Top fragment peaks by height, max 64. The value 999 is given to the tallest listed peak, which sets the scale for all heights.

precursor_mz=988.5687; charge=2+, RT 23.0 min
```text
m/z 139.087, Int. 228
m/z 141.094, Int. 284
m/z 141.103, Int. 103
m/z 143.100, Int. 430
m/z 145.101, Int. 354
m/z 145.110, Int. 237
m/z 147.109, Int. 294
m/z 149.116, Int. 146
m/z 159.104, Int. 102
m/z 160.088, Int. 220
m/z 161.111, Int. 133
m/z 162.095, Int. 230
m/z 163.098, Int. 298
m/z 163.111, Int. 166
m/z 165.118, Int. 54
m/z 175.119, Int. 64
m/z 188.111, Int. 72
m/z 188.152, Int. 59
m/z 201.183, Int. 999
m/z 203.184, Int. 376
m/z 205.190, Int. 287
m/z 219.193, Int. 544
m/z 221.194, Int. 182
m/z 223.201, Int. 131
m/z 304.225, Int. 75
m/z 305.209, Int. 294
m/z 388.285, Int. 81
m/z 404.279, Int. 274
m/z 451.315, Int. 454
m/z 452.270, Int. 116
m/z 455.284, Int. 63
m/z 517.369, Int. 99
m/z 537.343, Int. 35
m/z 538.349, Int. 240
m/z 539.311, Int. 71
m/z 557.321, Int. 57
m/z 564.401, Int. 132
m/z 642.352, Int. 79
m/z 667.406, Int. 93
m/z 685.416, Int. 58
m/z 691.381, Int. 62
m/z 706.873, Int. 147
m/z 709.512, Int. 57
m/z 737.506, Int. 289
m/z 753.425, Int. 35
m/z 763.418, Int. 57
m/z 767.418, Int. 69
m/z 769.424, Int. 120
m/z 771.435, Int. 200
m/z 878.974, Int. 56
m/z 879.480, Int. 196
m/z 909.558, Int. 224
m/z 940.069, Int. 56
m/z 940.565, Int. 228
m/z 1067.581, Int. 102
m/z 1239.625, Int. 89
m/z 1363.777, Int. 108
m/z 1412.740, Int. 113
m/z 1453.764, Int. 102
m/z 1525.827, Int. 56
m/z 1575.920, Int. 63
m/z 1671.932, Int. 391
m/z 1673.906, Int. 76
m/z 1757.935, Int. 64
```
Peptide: (+304.21)-K(+304.21)GDSSAEELK(+304.21) [99%]
Modified residues: an iTRAQ 8-plex tag on the N-terminus, an iTRAQ 8-plex tag on K1 and an iTRAQ 8-plex tag on K10
Formula: C64[13C]21H146N21[15N]3O28
Calculated monoisotopic mass: 1975.1354 Da
Precursor error: -6.3 ppm
Share of listed intensity explained: 19%
Bonds covered: 5 of 9
Organism: Homo sapiens
Neutral mass: 1975.123 Da
Order not shown by the fragments: G2-D3, S4-E7
Peak identities:
- 451.32: y1
- 564.40: y2
- 1067.58: y7
- 1239.63: y9
- 737.51: b1
- 909.56: b3
- 642.35: b7(2+)
- 1412.74: b8
- 706.87: b8(2+)
- 1525.83: b9
- 763.42: b9(2+)
- 709.51: a1
- 305.21: intact tag

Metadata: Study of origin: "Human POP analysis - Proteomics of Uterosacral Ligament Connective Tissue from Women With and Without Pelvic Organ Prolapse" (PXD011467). The sample was taken from Homo sapiens. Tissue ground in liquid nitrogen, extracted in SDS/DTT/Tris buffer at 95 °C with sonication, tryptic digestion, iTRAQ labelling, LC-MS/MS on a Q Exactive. Conditions of this sample: material: uterosacral ligament connective tissue. Proteolytic enzyme: trypsin. Instrument of acquisition: Q Exactive.